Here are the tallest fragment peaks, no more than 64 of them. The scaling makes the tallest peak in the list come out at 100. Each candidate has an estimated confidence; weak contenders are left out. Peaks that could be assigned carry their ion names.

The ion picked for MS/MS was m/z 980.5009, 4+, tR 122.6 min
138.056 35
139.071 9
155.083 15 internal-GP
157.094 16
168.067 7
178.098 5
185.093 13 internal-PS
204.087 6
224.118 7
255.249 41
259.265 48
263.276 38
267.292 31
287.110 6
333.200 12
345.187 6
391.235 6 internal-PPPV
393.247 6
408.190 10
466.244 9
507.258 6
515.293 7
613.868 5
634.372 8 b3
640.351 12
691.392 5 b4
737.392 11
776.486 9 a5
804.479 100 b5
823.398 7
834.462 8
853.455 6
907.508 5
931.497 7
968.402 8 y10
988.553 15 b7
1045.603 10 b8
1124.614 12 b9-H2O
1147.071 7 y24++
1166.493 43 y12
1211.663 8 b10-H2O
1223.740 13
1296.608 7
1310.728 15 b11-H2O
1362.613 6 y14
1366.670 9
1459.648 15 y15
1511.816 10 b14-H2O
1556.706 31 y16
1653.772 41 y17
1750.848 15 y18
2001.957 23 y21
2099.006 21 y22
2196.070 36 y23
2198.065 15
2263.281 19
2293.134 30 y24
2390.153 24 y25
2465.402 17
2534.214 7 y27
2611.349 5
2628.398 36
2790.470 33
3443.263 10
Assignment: [+304.2071]-ELSGLPSGPSVGSGPPPPPPGPPPPPVPTSSGSDDSASR
Confidence: 90%
PTMs: a TMTpro tag on the N-terminus | Formula: C165[13C]7H269N43[15N]2O59 | Error: +3.5 ppm | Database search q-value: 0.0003 | Measured neutral mass: 3917.974 Da

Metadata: The sample derives from Cricetulus griseus. Recorded for this sample: run type: fraction series; strain: CHO-K1 GS; material: cells; extract: tryptic peptides, high pH reversed-phase fraction; fraction: fraction 2. Proteolysis was carried out with trypsin. MS instrument: timsTOF Pro.